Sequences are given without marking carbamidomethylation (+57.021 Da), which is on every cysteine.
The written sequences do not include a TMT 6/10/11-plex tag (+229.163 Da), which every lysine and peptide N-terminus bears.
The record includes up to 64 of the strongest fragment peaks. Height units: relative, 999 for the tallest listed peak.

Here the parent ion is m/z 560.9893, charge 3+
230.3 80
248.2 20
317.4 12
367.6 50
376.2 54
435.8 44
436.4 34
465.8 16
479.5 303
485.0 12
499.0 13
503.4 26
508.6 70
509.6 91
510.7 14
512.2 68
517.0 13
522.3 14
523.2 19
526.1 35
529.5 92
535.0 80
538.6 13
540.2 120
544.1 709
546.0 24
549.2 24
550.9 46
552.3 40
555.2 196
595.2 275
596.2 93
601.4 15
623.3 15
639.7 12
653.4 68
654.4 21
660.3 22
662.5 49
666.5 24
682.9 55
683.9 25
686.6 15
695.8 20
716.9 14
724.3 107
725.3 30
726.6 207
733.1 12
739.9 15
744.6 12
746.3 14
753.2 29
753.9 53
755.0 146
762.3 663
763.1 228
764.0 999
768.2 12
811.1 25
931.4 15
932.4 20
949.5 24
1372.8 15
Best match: SYDESHKK, almost certain, 99%
Elemental formula: C66[13C]12H124N15[15N]3O22; Calculated mass: 1679.9451 Da; Mass error: +0.6 ppm; Share of listed intensity explained: 35%; Bond coverage: 4 of 7; Source protein: 60S ribosomal protein L3 (PAPYR_9099, A0ABQ8UBZ4); Taxon: Paratrimastix pyriformis
Identified fragments:
376.2 y_1
479.5 y_4++
544.1 y_5++
682.9 y_7++
595.2 b_3
724.3 b_4
653.4 b_7++
535.0 y_5-H2O++
555.2 parent-H2O+++
596.2 b_3 iso1
725.3 b_4 iso1

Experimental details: Sample species: Paratrimastix pyriformis. Experimental condition: material: cells; tmt channels: differential centrifugation subcellular fractions (LOPIT). Peptides were produced with trypsin as the protease. Precursors were fragmented using CID; instrument: Orbitrap Fusion. Expect fragment mass errors of up to 0.5 m/z.